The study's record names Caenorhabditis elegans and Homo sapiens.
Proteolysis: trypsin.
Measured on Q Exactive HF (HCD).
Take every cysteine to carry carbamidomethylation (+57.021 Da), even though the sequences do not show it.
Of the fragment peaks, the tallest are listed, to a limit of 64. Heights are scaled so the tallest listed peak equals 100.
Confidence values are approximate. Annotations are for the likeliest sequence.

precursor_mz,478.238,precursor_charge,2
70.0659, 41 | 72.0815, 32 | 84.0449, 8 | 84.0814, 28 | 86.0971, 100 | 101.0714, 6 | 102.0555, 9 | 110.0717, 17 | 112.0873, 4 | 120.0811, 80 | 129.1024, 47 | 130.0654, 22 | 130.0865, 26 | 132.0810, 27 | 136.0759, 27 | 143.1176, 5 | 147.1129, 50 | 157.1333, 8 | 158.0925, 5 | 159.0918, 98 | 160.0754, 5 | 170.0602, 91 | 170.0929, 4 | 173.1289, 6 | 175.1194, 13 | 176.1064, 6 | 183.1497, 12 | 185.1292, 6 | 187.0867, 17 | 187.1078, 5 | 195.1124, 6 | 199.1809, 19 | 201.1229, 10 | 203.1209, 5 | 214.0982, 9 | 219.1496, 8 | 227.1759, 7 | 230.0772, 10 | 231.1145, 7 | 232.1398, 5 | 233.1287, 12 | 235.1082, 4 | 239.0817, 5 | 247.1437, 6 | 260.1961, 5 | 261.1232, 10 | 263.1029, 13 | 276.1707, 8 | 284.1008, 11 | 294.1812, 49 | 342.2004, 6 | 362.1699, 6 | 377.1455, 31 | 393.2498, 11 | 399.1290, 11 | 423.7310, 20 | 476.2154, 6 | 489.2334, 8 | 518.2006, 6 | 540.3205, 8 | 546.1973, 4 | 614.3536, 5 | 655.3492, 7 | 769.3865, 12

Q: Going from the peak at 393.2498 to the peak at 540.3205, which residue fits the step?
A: The spacing comes out at 147.0707. That corresponds to phenylalanine (F), residue mass 147.0684.

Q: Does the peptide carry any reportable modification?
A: No.

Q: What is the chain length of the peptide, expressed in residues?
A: 7 residues in total.

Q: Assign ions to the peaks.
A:
- y1, 147.1129
- y2, 294.1812
- y3, 393.2498
- y4, 540.3205
- y5, 655.3492
- y6, 769.3865
- y1-H2O, 129.1024
- y1-NH3, 130.0865
- y2-H2O, 276.1707
- b2-NH3, 284.1008
- b3-NH3, 399.1290
- b4-NH3, 546.1973
- internal-DFV, 362.1699
- internal-NDF, 377.1455
- internal-NDFV, 476.2154
- imm V, 72.0815
- imm K-NH3, 84.0814
- imm F, 120.0811
- imm W, 159.0918

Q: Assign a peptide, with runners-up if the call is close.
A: WNDFVFK
ID confidence: 0.99

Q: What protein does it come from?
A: glutamate synthase (NADH) (CELE_W07E11.1, K8F7V7, Caenorhabditis elegans), residues 1748 to 1754.

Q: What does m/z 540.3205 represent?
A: Ion y4 is the peak at m/z 540.3205: the last 4 residues (FVFK), charge 1+.

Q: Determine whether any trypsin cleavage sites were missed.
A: There are none.